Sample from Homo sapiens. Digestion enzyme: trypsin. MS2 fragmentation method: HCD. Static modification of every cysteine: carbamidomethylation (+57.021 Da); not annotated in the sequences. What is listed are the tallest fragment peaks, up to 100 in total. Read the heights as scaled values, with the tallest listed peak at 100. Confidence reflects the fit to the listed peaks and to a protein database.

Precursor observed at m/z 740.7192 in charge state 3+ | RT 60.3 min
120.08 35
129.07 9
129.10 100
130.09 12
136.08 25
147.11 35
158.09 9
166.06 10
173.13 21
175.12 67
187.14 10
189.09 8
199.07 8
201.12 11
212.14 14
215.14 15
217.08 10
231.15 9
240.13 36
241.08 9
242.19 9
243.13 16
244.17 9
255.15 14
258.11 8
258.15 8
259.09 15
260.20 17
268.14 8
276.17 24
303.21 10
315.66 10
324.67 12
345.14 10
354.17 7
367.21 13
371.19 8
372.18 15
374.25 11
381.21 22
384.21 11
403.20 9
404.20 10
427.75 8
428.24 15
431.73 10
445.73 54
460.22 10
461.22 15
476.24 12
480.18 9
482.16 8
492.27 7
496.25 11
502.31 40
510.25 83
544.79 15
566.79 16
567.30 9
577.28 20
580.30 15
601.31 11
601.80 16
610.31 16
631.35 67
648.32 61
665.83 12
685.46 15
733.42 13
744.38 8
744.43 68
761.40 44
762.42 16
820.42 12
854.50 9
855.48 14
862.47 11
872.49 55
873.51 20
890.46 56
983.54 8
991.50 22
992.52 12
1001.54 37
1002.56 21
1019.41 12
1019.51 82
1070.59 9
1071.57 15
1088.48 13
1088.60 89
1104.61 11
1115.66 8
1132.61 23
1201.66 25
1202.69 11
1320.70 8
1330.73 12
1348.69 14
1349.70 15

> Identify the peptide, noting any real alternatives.
(-17.03)-QRHATALEELSEQLEQAKR
Est. probability: 99%

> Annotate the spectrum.
158.09 [y1-17], 173.13 [LS-28 internal], 175.12 [y1], 189.09 [SE-28 internal], 199.07 [SE-18 internal], 201.12 [LS internal], 215.14 [LE-28 internal], 217.08 [SE internal], 241.08 [EE-18 internal], 243.13 [LE internal], 258.11 [EQ internal], 259.09 [EE internal], 268.14 [b2], 303.21 [y2], 315.66 [b6-18^2], 324.67 [b6^2], 345.14 [SEQ internal], 354.17 [LEE-18 internal], 371.19 [EQL internal], 372.18 [LEE internal], 374.25 [y3], 381.21 [b7^2], 427.75 [y7-18^2], 428.24 [y7-17^2], 445.73 [b8^2], 476.24 [b4], 492.27 [y8-18^2], 502.31 [y4], 510.25 [b9^2], 544.79 [y9^2], 566.79 [b10^2], 577.28 [b5], 610.31 [b11^2], 631.35 [y5], 648.32 [b6], 744.38 [b7-17], 744.43 [y6], 761.40 [b7], 872.49 [y7], 1001.54 [y8], 1201.66 [y10]

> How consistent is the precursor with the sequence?
The expected m/z is 740.7171, making the error +2.8 ppm.

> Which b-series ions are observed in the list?
b2, b4, b5, b6, b7, b8, b9, b10 and b11.

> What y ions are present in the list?
y1, y2, y3, y4, y5, y6, y7, y8, y9 and y10.

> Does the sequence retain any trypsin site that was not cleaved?
Yes: after R2 and K18 (2 in all).